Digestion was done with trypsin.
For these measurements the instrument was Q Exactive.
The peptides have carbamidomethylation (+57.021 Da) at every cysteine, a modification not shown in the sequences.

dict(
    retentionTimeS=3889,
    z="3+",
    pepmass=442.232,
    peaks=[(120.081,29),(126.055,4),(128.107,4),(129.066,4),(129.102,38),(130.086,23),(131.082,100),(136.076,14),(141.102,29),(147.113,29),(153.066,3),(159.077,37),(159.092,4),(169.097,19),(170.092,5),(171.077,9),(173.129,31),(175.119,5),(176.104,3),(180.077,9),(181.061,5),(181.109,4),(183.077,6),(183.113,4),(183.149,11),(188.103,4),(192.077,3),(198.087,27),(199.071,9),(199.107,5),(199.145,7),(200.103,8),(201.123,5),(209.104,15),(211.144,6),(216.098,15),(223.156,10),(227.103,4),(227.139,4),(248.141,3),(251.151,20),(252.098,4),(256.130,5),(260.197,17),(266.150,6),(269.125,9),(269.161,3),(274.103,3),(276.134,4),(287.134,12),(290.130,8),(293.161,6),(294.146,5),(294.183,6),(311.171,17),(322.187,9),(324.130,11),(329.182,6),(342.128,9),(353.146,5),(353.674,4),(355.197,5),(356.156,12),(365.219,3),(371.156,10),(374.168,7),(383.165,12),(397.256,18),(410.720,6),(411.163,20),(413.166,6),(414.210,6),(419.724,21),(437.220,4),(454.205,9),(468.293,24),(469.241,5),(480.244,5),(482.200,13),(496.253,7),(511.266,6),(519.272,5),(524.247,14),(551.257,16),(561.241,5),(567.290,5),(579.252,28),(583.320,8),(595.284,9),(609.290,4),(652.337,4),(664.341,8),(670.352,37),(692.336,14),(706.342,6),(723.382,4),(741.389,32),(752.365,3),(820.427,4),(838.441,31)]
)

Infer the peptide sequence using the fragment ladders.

The 3+ precursor at m/z 442.232 corresponds to a neutral mass of 1323.674 Da.

y series, read from the C-terminus, beginning at water plus a proton (19.018):
y1 147.113: +128.095 = K
y2 260.197: +113.084 = L/I
y3 397.256: +137.059 = H
y4 468.293: +71.037 = A
y5 583.320: +115.027 = D
y6 670.352: +87.032 = S
y7 741.389: +71.037 = A
y8 838.441: +97.052 = P
The whole peptide (MH+) lies 486.24 above the last y ion, matching a gap, not read here

With a proton (1.007) as the starting point, the b ladder from the N-terminus reads:
b2 159.077: +158.070 = a mass that would fit A + S, or G + T
b3 287.134: +128.057 = Q
b4 374.168: +87.034 = S

Given the precursor mass, the b ion at 374.168 and the y ion at 838.441 break bonds that are 113.08 apart: L/I

So far the sequence reads [158.070]QSLPASDAHLK, with masses in place of the unread parts. L is written for L/I.

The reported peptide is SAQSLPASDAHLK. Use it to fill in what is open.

SA accounts for the 158.070 gap (calc. 158.069).
Calculated mass 1323.678 Da; observed 1323.674 Da.

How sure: 99%
Explained peaks: 147.113 y1; 260.197 y2; 397.256 y3; 468.293 y4; 583.320 y5; 670.352 y6; 741.389 y7; 838.441 y8; 419.724 y8++; 159.077 b2; 287.134 b3; 374.168 b4; 129.102 y1-H2O; 130.086 y1-NH3; 652.337 y6-H2O; 723.382 y7-H2O; 820.427 y8-H2O; 410.720 y8-H2O++; 511.266 y10-NH3++; 269.125 b3-H2O; 356.156 b4-H2O; 469.241 b5-H2O; 524.247 b11-H2O++; 131.082 a2; 256.130 internal PAS; 274.103 internal ASD; 311.171 internal QSL-H2O; 322.187 internal AHL; 324.130 internal DAH; 329.182 internal QSL; 371.156 internal PASD; 411.163 internal SDAH; 579.252 internal PASDAH